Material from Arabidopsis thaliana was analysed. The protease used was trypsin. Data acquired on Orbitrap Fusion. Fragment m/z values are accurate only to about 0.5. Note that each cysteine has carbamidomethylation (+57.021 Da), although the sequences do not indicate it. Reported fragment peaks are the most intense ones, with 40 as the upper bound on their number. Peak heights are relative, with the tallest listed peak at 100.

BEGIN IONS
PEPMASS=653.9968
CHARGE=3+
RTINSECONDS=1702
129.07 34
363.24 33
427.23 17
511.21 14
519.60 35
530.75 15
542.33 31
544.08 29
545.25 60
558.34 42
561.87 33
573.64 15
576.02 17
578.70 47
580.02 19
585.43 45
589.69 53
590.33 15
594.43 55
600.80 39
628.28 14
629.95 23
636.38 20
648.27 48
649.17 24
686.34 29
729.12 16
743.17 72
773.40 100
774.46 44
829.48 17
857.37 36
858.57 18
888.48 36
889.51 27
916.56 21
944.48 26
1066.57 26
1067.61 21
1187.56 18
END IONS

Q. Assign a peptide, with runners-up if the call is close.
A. RGNVDGSGNSKDPSLISEK, probability 99%

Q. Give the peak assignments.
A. y1-H2O or a1 129.07, y3 363.24, b4 427.23, b5 542.33, y16+++ 545.25, b12-H2O++ 585.43, b12++ 594.43, parent-H2O+++ 648.27, b7 or b14++ 686.34, b15++ 743.17, y7 773.40, y7 iso1 774.46, b9 857.37, y8 888.48, y8 iso1 889.51, b10 944.48, b12 1187.56

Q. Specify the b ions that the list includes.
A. b4, b5, b9, b10, b12 and b15.

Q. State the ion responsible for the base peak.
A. m/z 773.40 is due to y7, that is, the last 7 residues (PSLISEK), charge 1+.

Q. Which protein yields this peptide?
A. (thale cress) hypothetical protein (AT9943_LOCUS16530, A0A7G2F229), residues 749 to 767; the same sequence is also encoded elsewhere (other genes: 2).